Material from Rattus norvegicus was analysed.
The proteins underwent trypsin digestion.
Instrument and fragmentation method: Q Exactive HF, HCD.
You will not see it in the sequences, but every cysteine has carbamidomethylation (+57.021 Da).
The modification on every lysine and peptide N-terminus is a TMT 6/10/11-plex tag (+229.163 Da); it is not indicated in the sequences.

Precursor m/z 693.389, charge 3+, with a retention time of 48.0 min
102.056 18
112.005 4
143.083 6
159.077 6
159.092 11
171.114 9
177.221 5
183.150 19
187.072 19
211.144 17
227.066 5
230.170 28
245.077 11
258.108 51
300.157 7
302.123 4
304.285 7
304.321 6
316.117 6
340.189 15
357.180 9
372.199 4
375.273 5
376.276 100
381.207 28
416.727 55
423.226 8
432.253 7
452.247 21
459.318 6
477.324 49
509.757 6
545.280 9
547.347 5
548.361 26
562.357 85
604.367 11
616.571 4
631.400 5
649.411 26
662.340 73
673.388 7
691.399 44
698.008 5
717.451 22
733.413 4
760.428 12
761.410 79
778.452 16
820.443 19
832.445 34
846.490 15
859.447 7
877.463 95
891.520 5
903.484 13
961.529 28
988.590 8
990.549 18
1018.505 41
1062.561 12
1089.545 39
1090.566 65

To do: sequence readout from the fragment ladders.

With a charge of 3+, the precursor at m/z 693.389 amounts to 2077.145 Da as a neutral molecule.

The y-ion series, read from the C-terminus, with a start of 19.018 (water plus a proton):
y1 376.276: +357.258 = K(+229.16)
y2 477.324: +101.048 = T
y3 548.361: +71.037 = A
y4 649.411: +101.050 = T
y5 778.452: +129.041 = E
y7 988.590: +210.138 = a gap (could be L/I + P, in either order)
Delta (MH+ - last y): 1089.56 = an unresolved gap

b series (read from the N-terminus; start 1.007, a proton):
b ion 547.347: +546.340 = an unresolved gap
b ion 604.367: +57.020 = G
b ion 717.451: +113.084 = L/I
b ion 846.490: +129.039 = E
b ion 961.529: +115.039 = D
b ion 1090.566: +129.037 = E

Putting the steps together: [gap 546.340]GLEDE[gap 210.138]ETATK. This is not a full sequence. I and L are not distinguished.

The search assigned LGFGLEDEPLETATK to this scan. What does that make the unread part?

- (+229.16)-LGF: calculated 546.337, observed 546.340
- PL: calculated 210.137, observed 210.138
Peptide mass: 2077.135 Da (calculated).

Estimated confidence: very high
Marked peaks: 376.276 is y1 | 477.324 is y2 | 548.361 is y3 | 649.411 is y4 | 778.452 is y5 | 988.590 is y7 | 547.347 is b3 | 604.367 is b4 | 717.451 is b5 | 846.490 is b6 | 961.529 is b7 | 1090.566 is b8 | 459.318 is y2-H2O | 631.400 is y4-H2O | 859.447 is y14-H2O^2 | 300.157 is internal GLE | 340.189 is internal EPL | 102.056 is Imm-E | 230.170 is tag ion